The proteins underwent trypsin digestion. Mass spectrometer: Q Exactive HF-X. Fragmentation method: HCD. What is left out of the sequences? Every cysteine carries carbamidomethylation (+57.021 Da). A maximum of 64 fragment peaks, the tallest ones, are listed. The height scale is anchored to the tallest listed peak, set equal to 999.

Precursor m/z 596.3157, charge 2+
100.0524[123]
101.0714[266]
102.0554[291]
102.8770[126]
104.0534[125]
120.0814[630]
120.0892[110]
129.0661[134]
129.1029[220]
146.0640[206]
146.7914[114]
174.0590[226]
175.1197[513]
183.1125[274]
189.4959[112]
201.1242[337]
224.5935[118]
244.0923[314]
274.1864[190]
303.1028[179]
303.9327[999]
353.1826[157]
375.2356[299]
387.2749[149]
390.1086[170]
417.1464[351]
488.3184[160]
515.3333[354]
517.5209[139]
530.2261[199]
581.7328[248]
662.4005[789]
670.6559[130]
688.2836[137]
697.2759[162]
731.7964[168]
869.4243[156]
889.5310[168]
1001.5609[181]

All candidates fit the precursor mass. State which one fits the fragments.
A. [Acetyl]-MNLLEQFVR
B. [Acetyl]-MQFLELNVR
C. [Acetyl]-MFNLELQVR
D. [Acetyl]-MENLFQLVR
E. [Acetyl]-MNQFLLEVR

D. The b and y ions that match come to 3 for A, 3 for B, 4 for C, 10 for D and 3 for E.

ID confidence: secure, 99%
Marked peaks: imm(Q) at 101.0714; imm(E) at 102.0554; imm(M) at 104.0534; imm(F) at 120.0814; a1 at 146.0640; b1 at 174.0590; y1 at 175.1197; int(EN) at 244.0923; y2 at 274.1864; b2 at 303.1028; y3 at 387.2749; b3 at 417.1464; y4 at 515.3333; b4 at 530.2261; y5 at 662.4005; y7 at 889.5310